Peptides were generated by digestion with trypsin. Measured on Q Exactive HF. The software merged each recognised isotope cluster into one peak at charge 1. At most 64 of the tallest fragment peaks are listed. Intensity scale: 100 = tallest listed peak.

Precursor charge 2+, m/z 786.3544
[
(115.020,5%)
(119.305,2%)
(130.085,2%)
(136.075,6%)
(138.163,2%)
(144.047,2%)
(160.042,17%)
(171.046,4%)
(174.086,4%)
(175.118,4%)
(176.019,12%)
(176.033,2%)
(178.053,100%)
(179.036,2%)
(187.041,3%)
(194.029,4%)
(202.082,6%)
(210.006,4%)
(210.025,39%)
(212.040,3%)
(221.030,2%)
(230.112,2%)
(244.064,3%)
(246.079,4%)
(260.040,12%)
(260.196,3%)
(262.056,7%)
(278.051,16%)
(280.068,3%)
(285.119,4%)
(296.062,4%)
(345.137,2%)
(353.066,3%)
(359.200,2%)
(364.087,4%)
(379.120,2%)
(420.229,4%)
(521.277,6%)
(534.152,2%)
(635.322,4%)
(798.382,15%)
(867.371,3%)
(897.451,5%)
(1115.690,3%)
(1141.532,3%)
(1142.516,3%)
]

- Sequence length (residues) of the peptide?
  Number of residues: 13.

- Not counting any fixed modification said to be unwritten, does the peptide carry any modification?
  Yes. The peptide carries the following: carbamidomethylation on C11.

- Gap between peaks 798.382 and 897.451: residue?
  The distance between the peaks is 99.069, which fits the residue mass of valine (V), 99.068.

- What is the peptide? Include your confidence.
  #1 NSTQDEVYNTC[Carbamidomethyl]IK, confident

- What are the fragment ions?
  y1-NH3 130.085, imm Y 136.075, a2 174.086, b2 202.082, y2 260.196, b3-H2O 285.119, y3 420.229, y4 521.277, y5 635.322, y6 798.382, y7 897.451, y9 1141.532

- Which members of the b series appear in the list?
  b2.